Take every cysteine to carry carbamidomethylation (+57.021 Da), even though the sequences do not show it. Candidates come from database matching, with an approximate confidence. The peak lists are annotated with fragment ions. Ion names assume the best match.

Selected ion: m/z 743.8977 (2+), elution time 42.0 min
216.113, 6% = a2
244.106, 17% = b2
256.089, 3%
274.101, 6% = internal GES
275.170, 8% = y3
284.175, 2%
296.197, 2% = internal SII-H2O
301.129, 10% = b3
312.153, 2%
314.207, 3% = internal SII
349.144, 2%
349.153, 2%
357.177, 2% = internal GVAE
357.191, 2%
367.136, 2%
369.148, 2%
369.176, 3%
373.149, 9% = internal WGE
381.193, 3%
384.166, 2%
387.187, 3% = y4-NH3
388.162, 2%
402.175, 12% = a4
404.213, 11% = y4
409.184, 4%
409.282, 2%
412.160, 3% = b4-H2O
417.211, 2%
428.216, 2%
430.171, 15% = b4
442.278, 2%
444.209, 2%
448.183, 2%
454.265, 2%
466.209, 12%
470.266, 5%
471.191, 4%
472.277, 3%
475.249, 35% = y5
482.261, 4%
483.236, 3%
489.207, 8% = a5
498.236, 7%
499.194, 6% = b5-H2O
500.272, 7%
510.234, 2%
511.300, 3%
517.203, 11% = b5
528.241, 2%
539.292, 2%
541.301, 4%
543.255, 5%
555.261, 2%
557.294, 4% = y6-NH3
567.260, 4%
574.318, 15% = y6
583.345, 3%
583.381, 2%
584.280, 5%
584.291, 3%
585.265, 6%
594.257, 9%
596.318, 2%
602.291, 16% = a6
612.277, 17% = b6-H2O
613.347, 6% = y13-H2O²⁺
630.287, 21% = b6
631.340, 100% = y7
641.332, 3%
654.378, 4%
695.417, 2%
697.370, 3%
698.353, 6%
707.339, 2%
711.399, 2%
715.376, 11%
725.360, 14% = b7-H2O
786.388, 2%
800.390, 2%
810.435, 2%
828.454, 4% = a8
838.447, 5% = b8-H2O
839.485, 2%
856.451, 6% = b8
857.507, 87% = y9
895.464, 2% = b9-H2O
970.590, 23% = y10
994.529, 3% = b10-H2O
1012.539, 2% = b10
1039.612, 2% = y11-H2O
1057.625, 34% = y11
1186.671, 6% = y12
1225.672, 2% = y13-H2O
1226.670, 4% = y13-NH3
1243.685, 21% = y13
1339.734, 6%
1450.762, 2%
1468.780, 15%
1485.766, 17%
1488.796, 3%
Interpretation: GWGESIIIGVAEAGK, 0.99
Molecular formula: C67H107N17O21
Calculated mass: 1485.7827 Da
Precursor mass error: -1.3 ppm
Backbone bonds with an ion: 10 of 14
Source protein: S-(hydroxymethyl)glutathione dehydrogenase (CCNA_02601, A0A0H3CCJ0)
Residues: 280-294
Taxon: Caulobacter vibrioides
Precursor neutral mass: 1485.781 Da

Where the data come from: The sample analysed here came from Caulobacter vibrioides NA1000. Sample conditions: strain: NA1000; material: whole cells. Proteins were subjected to digestion with trypsin. The measurements were made on timsTOF Pro.